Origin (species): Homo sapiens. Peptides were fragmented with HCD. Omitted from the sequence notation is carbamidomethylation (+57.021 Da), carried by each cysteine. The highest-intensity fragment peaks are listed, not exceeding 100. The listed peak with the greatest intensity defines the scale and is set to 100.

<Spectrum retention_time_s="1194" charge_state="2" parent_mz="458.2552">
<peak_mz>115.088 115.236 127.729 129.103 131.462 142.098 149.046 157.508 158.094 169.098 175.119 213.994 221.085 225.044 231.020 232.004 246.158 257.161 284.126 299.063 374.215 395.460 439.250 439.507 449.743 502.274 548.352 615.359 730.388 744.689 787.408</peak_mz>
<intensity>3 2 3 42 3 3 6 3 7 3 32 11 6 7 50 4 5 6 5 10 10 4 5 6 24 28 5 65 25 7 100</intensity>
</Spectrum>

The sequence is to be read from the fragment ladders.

For precursor m/z 458.2552 and charge 2+: neutral mass 914.496 Da.

y-ion series, C-terminus onward, starting at 19.018 (water plus a proton):
y1 175.119: +156.101 = R
y2 246.158: +71.039 = A
y3 374.215: +128.057 = Q
y4 502.274: +128.059 = Q
y5 615.359: +113.085 = L/I
y6 730.388: +115.029 = D
y7 787.408: +57.020 = G
MH+ - last y ion: 128.10 = K

The peptide KGDIQQAR is the match, with a theoretical mass of 914.493 Da. The ladders do not distinguish L from I.

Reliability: confident
Annotated peaks:
175.12: y1
246.16: y2
374.22: y3
502.27: y4
615.36: y5
730.39: y6
787.41: y7
158.09: y1-NH3
169.10: b2-NH3
284.13: b3-NH3
449.74: parent-NH3^2